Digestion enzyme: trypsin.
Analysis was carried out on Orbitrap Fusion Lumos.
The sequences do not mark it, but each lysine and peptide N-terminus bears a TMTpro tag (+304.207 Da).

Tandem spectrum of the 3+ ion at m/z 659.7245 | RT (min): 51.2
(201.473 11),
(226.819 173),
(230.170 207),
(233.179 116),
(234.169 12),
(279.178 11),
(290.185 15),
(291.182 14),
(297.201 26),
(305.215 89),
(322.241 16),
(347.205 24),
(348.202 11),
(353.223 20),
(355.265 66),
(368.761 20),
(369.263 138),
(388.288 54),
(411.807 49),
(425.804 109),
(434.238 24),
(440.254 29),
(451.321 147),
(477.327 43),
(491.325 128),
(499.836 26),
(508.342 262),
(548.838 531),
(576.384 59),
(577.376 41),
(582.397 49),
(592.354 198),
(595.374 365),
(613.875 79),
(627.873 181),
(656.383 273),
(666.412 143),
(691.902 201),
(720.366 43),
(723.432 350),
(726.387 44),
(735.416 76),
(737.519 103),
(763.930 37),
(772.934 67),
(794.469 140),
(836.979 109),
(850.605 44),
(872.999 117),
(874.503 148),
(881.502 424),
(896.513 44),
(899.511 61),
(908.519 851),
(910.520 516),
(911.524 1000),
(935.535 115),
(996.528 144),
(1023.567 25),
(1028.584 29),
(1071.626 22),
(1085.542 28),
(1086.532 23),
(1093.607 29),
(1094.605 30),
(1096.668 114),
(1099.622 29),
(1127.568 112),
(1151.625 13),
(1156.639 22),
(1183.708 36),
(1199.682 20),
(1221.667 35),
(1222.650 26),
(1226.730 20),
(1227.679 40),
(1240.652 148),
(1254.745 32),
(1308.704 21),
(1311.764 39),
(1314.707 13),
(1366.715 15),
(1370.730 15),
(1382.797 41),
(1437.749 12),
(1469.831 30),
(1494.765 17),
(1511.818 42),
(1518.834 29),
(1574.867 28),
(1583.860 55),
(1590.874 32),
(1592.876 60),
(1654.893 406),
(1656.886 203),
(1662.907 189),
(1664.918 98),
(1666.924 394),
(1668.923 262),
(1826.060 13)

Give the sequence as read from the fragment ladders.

A precursor at m/z 659.7245 with charge 3+ means a neutral mass of 1976.152 Da.

We read the y series from the C-terminus, starting from water plus a proton (19.018):
y1 451.321: +432.303 = K(+304.21)
y2 508.342: +57.021 = G
y3 595.374: +87.032 = S
y4 666.412: +71.038 = A
y5 723.432: +57.020 = G
y6 794.469: +71.037 = A
y7 881.502: +87.033 = S
y8 996.528: +115.026 = D
y9 1127.568: +131.040 = M
y10 1240.652: +113.084 = L/I
Gap from the last y ion to MH+: 736.51 = K(+304.21) with the terminal +304.21

With a proton (1.007) as the starting point, the b ladder from the N-terminus reads:
b1 737.519: +736.512 = K(+304.21) with the terminal +304.21
b2 850.605: +113.086 = L/I
b4 1096.668: +246.063 = tentatively D + M, order unknown
b5 1183.708: +87.040 = S
b6 1254.745: +71.037 = A
b7 1311.764: +57.019 = G
b8 1382.797: +71.033 = A
b9 1469.831: +87.034 = S
From the end of the b ladder to the whole peptide (MH+, less water): 489.32 = tentatively G + K(+304.21), order unknown

The spectrum matches KLMDSAGASGK, whose calculated mass is 1976.155 Da. The ladders do not distinguish L from I.

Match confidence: confident
Annotation:
b4++	548.838
y7	881.502
y3	595.374
y5	723.432
b7++	656.383
y2	508.342
b8++	691.902
b5++	592.354
b6++	627.873
y10	1240.652
y1	451.321
y8	996.528
y4	666.412
y6	794.469
b1++	369.263
b3++	491.325
b4	1096.668
y9	1127.568
b2++	425.804
b1	737.519
cleaved tag	305.215
b9++	735.416
b2	850.605
b8	1382.797
b7	1311.764
b10++	763.930
b5	1183.708
b6	1254.745
b9	1469.831
y10-H2O	1222.650